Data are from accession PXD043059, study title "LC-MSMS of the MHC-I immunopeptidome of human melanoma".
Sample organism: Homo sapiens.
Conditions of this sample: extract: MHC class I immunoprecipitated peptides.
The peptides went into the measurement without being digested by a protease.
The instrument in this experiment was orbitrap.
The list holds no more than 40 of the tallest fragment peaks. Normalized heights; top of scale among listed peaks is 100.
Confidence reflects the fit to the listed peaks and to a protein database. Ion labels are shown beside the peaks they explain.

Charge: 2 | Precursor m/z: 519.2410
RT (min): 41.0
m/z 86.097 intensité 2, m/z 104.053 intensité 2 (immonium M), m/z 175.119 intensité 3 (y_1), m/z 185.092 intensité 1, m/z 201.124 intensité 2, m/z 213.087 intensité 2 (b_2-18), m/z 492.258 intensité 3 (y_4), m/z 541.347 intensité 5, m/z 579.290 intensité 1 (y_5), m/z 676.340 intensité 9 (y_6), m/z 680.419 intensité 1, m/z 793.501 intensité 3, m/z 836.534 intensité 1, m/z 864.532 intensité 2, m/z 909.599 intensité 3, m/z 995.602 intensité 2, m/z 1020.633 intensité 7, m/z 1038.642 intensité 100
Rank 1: ETMPSPYGR - 0.90
Chemical formula: C44H68N12O15S; Monoisotopic mass: 1036.4648 Da; Mass error: +2.6 ppm; Backbone bonds with an ion: 4 of 8; Source protein: DNA topoisomerase 2-beta (TOP2B, Q02880); Taxon: Homo sapiens; Stretches of unproven order: E1-M3, P6-G8